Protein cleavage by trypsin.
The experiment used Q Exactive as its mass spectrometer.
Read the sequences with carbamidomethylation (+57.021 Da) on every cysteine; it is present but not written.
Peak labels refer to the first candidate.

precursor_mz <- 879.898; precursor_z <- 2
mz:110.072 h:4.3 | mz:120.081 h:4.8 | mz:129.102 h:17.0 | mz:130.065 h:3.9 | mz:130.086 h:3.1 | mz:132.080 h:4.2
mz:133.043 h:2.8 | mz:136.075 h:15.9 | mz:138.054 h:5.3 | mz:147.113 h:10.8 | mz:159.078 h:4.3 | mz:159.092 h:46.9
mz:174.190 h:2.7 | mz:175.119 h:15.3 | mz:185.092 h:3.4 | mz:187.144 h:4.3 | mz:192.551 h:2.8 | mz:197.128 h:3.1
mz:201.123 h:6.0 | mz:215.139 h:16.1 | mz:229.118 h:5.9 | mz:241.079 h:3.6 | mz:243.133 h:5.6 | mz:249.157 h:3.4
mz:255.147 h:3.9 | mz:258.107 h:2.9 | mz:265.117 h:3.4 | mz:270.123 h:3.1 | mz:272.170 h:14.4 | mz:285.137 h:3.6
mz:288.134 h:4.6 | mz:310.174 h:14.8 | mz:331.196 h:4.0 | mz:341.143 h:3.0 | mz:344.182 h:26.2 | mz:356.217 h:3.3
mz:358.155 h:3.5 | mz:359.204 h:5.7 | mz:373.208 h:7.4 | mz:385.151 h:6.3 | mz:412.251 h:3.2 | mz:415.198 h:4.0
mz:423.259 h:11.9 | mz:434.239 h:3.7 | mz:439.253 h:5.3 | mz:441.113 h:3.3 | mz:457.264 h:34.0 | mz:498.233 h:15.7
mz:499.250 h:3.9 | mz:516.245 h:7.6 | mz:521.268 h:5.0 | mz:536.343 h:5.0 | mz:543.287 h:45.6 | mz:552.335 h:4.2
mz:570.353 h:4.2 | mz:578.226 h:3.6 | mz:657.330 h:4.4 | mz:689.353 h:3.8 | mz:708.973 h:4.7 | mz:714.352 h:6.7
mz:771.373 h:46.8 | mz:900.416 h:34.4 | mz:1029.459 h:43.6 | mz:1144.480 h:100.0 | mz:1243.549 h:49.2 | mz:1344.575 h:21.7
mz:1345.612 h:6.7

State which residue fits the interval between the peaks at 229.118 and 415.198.
The gap is 186.080, which matches tryptophan (W), residue mass 186.079.

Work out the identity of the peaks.
m/z 159.092: immonium W
m/z 175.119: y1
m/z 185.092: internal-PS
m/z 201.123: a2
m/z 229.118: b2
m/z 255.147: y2-NH3
m/z 270.123: internal-WT-H2O
m/z 272.170: y2
m/z 288.134: internal-WT
m/z 359.204: y3
m/z 415.198: b3
m/z 498.233: b4-H2O
m/z 516.245: b4
m/z 543.287: y5
m/z 657.330: y6
m/z 714.352: y7
m/z 771.373: y8
m/z 900.416: y9
m/z 1029.459: y10
m/z 1144.480: y11
m/z 1243.549: y12

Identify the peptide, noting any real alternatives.
LDWTVDEEGGNPSSPR (prob. 99%)

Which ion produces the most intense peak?
The ion y11 gives the peak at m/z 1144.480; it corresponds to the last 11 residues (DEEGGNPSSPR), charge 1+.

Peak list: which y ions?
y1, y2, y3, y5, y6, y7, y8, y9, y10, y11 and y12.